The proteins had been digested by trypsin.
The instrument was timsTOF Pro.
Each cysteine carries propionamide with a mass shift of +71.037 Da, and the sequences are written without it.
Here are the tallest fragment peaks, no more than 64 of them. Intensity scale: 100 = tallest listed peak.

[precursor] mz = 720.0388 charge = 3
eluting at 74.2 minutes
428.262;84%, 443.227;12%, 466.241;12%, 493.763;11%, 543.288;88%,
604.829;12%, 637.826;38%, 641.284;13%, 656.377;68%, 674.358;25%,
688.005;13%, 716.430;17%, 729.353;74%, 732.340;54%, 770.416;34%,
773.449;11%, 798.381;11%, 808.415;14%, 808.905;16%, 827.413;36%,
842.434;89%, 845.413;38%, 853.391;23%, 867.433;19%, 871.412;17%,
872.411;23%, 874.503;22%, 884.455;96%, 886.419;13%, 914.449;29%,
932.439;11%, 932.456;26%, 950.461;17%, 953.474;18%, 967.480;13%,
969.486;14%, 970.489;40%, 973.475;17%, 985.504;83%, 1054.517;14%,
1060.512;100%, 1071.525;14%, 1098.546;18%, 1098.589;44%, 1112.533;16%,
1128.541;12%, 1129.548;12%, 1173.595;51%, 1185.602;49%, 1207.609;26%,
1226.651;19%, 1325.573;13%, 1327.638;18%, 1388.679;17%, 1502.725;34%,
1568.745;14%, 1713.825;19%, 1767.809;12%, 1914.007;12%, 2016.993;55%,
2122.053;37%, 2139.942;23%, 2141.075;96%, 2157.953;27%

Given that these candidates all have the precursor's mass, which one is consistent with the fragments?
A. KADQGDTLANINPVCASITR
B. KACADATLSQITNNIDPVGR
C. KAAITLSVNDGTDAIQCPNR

Answer: B
Match counts for b and y ions: 1 for A, 18 for B and 0 for C.

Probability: 99%
Explained peaks:
mz,ion
1060.512,b10
884.455,y8
543.288,y5
428.262,y4
985.504,y9
656.377,y6
732.340,b7
1173.595,b11
1098.589,y10
637.826,b12 2+
845.413,b8
827.413,b8-H2O
770.416,y7
1502.725,b14
914.449,b17 2+
932.456,b9
867.433,y8-NH3
1226.651,y11
1713.825,b16-NH3
1388.679,b13
808.415,b15 2+
604.829,y11-H2O 2+
443.227,ITNN internal